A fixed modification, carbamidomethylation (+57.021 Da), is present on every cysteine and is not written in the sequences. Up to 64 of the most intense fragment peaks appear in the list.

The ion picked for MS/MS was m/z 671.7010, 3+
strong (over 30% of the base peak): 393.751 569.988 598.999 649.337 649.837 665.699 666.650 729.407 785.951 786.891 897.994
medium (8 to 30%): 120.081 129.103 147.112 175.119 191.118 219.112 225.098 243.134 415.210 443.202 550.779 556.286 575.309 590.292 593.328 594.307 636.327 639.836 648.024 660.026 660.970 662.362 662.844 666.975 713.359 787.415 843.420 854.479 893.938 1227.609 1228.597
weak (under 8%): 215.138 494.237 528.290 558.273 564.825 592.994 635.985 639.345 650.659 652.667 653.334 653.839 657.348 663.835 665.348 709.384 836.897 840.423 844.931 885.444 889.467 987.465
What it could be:
1) AFSHIDTLVQDQRILTR: high, 90%
Monoisotopic mass: 2012.0803 Da; Mass error: +0.4 ppm; Observed mass: 2012.081 Da; Residues whose order the peaks leave open: D6-L8, V9-D11, Q12-T16
Peak annotations: 120.081 is imm(F) | 175.119 is y1 | 191.118 is a2 | 219.112 is b2 | 393.751 is y6^2 | 415.210 is a4 | 443.202 is b4 | 528.290 is a5 | 556.286 is b5 | 564.825 is y9^2 | 569.988 is y14^3 | 598.999 is y15^3 | 648.024 is y16^3 | 665.699 is p-H2O^3 | 729.407 is y12^2 | 785.951 is y13^2 | 854.479 is y14^2 | 885.444 is b8 | 897.994 is y15^2 | 1227.609 is b11

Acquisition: Sample conditions: run type: standard. Which fragmentation method? HCD. Material: synthetic peptides.